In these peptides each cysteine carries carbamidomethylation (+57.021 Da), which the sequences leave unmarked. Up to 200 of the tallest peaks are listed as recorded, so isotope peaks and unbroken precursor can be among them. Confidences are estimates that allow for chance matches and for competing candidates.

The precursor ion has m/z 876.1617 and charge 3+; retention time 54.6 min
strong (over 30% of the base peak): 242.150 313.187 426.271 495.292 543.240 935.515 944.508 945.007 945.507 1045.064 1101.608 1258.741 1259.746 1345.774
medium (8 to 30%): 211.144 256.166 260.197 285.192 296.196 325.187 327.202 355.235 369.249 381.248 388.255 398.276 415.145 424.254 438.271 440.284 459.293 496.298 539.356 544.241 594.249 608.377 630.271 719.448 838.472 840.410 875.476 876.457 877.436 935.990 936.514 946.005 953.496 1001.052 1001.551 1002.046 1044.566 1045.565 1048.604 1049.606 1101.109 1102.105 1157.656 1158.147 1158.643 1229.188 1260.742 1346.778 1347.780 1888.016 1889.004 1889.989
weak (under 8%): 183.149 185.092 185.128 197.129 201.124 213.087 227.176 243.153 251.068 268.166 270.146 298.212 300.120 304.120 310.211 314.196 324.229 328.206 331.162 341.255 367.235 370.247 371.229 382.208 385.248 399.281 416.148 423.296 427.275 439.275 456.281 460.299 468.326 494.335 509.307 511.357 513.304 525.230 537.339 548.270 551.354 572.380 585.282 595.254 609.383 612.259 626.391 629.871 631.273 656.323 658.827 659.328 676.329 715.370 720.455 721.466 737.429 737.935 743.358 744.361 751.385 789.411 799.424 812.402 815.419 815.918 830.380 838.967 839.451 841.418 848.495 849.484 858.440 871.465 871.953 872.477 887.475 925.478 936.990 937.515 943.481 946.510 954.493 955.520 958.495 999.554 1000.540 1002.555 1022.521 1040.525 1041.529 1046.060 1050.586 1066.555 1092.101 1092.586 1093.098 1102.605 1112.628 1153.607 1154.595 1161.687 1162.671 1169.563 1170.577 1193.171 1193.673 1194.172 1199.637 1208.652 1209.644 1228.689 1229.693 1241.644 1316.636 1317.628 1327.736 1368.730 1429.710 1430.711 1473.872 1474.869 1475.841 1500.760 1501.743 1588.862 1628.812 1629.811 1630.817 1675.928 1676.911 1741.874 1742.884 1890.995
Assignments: 260.197 y2, 388.255 y3, 459.293 y4, 572.380 y5, 719.448 y6, 848.495 y7, 935.515 y8, 1048.604 y9, 1161.687 y10, 1258.741 y11, 629.871 y11^2+, 1345.774 y12, 1473.872 y13, 737.429 y13^2+, 1675.928 y15, 838.472 y15^2+, 1888.016 y17, 944.508 y17^2+, 1001.052 y18^2+, 1044.566 y19^2+, 1101.109 y20^2+, 1157.656 y21^2+, 1193.171 y22^2+, 1228.689 y23^2+, 242.150 b3, 313.187 b4, 426.271 b5, 539.356 b6, 626.391 b7, 1153.607 b12, 1368.730 b14, 370.247 y3-18, 371.229 y3-17, 887.475 y16-17^2+, 935.990 y17-17^2+, 1092.101 y20-18^2+, 1092.586 y20-17^2+, 608.377 b7-18, 721.466 b8-18, 285.192 a4, 398.276 a5, 511.357 a6, 183.149 internal-IP-28, 185.092 internal-SP, 185.128 internal-AL, 201.124 internal-LS, 211.144 internal-IP, 213.087 internal-PD, 227.176 internal-LL, 256.166 internal-AAL, 298.212 internal-ALL, 300.120 internal-PDS, 324.229 internal-PLL, 331.162 internal-SDK, 355.235 internal-VAAL, 369.249 internal-AALL, 385.248 internal-ALLS, 415.145 internal-PDSD, 543.240 internal-PDSDK, 630.271 internal-PDSDKS, 243.153 b3 M+1, 399.281 a5 M+1, 416.148 internal-PDSD M+1, 427.275 b5 M+1, 460.299 y4 M+1, 544.241 internal-PDSDK M+1, 609.383 b7-18 M+1, 631.273 internal-PDSDKS M+1, 720.455 y6 M+1, 737.935 y13^2+ M+1, 838.967 y15^2+ M+1, 936.514 y8 M+1, 937.515 y8 M+2, 945.007 y17^2+ M+1, 945.507 y17^2+ M+2, 946.005 y17^2+ M+3, 1001.551 y18^2+ M+1, 1002.046 y18^2+ M+2, 1002.555 y18^2+ M+3, 1045.064 y19^2+ M+1, 1045.565 y19^2+ M+2, 1046.060 y19^2+ M+3, 1049.606 y9 M+1, 1101.608 y20^2+ M+1, 1102.105 y20^2+ M+2, 1102.605 y20^2+ M+3, 1193.673 y22^2+ M+1, 1194.172 y22^2+ M+2, 1229.188 y23^2+ M+1, 1229.693 y23^2+ M+2, 1259.746 y11 M+1, 1260.742 y11 M+2, 1346.778 y12 M+1, 1347.780 y12 M+2, 1474.869 y13 M+1, 1889.004 y17 M+1
Peptide matches:
#1 AVAALLSIPDSDKSPLLSEFLAQIK (confidence 99%)
Formula: C120H200N28O37 | Error: +0.1 ppm | Share of listed intensity explained: 70% | From protein: TATA-binding protein interacting (TIP20) domain-containing protein (pdam_00017612, A0A3M6TCL4) | Measured neutral mass: 2625.463 Da | Order not shown by the fragments: A1-V2, P9-D10, S11-D12, I24-K25

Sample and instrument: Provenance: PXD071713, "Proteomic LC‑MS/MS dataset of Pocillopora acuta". The sample originates from Pocillopora acuta. The study asks which coral proteins change at the onset of metamorphosis, from swimming planula to the metamorphosis-committed settler (stage 4). Pools of larvae from distinct brooding Pocillopora acuta parent colonies were sampled at both stages to consider maternal carry-over effects. Sample conditions: material: whole larvae (pool of 10); time: stage 4 settler. Protein cleavage by trypsin. Instrument: Q Exactive HF; fragmentation: HCD.